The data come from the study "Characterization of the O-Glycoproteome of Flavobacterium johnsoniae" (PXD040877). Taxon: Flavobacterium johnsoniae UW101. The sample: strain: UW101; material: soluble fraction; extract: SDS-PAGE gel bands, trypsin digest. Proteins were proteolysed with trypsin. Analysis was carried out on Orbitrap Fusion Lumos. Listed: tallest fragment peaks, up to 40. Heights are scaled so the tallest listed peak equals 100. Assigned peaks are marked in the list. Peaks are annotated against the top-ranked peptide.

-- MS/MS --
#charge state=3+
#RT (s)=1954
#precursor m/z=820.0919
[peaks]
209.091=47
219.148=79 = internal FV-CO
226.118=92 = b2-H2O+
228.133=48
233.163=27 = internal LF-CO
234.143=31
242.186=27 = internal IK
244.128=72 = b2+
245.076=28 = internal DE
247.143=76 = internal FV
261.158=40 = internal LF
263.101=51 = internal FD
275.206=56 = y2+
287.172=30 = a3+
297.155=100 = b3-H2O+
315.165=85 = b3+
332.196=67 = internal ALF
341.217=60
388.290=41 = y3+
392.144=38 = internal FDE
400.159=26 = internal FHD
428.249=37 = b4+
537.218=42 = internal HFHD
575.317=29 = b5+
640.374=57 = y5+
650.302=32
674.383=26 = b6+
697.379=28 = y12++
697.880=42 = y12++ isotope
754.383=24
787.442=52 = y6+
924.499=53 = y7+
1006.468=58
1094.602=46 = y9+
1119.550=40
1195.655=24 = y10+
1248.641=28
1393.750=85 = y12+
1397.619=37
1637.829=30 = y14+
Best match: DKALFVFDEPTTGLHFHDIKK, probability 99%
Elemental formula: C115H172N28O32 | Mass error: -6.2 ppm | Matched intensity: 79% | Protein: UvrABC system protein A (Fjoh_2429, A5FH69) | Protein positions: 841-861 | Neutral mass: 2457.254 Da | Residues the ladder does not order: D1-K2, D8-E9, P10-T11, G13-L14, H17-D18